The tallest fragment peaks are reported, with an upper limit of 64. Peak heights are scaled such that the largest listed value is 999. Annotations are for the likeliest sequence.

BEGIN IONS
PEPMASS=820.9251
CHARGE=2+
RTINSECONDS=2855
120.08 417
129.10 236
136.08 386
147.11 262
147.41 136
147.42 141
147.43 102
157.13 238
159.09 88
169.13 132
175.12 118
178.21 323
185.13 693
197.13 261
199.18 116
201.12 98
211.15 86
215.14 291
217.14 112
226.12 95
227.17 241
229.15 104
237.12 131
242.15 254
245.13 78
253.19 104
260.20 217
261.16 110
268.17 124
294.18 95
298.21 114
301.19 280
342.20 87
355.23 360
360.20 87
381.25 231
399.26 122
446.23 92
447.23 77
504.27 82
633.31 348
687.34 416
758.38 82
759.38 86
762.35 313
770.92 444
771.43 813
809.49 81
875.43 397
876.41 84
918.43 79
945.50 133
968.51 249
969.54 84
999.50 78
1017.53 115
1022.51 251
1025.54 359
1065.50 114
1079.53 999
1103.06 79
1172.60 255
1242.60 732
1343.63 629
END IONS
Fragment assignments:
147.11  y1 +K
260.20  y2 +L
504.27  y4 +ED
633.31  y5 +E
762.35  y6 +E
875.43  y7 +L
1022.51  y8 +F
1079.53  y9 +G
1242.60  y10 +Y
1343.63  y11 +T
185.13  b2 +LA
298.21  b3 +L
399.26  b4 +T
129.10  y1-H2O
381.25  b4-H2O
157.13  a2
197.13  int(LT-H2O)
215.14  int(LT)
261.16  int(FL)
447.23  int(GFLE)
120.08  imm. F
136.08  imm. Y
Call: LALTYGFLEEEDLK
Chance of being right: 0.99
Next best: none
Calculated mass: 1639.8345 Da | Explained intensity: 51% | Bonds covered: 11 of 13 | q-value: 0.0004 | Observed mass: 1639.836 Da | Cleavage: one end was not made by the enzyme

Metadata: Sample conditions: run type: standard; material: synthetic tryptic peptide pool. How were the spectra acquired? On Orbitrap Fusion ETD, using HCD. Origin: chemical peptide synthesis.